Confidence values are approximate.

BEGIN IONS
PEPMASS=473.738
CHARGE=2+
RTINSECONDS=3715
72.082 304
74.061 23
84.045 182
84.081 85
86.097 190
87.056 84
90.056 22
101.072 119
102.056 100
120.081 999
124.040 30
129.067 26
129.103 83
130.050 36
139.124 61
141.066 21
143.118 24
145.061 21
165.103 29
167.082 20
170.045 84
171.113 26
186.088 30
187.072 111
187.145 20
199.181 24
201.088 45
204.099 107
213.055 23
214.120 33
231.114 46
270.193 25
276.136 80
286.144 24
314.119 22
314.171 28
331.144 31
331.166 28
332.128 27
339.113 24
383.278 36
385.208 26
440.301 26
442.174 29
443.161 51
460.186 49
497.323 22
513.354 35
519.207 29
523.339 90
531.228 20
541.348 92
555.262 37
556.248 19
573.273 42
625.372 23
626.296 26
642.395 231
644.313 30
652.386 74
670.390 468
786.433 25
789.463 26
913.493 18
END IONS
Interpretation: QMAEIAVNA, probability 0.99
Modifications: none | Theoretical neutral mass: 945.4590 Da | Explained intensity: 35% | Bond coverage: 6 of 8 | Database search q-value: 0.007 | Organism: Homo sapiens | Observed mass: 945.461 Da
Peak assignments: immonium V (72.082) | immonium E-H2O (84.045) | immonium L/I (86.097) | immonium N (87.056) | y1 (90.056) | a1 (101.072) | immonium E (102.056) | y2-H2O (186.088) | y2-NH3 (187.072) | y2 (204.099) | y3-NH3 (286.144) | b3-NH3 (314.119) | AEI internal (314.171) | b3 (331.144) | MAE internal (332.128) | AEIA internal (385.208) | b4-H2O (442.174) | b4-NH3 (443.161) | b4 (460.186) | b5-H2O (555.262) | b5-NH3 (556.248) | b5 (573.273) | b6-H2O (626.296) | b6 (644.313)

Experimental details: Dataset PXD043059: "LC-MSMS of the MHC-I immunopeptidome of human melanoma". The sample under study is from Homo sapiens. Recorded for this sample: extract: MHC class I immunoprecipitated peptides. Was there a digestion step? No, the peptides were measured without protease treatment. The data come from orbitrap.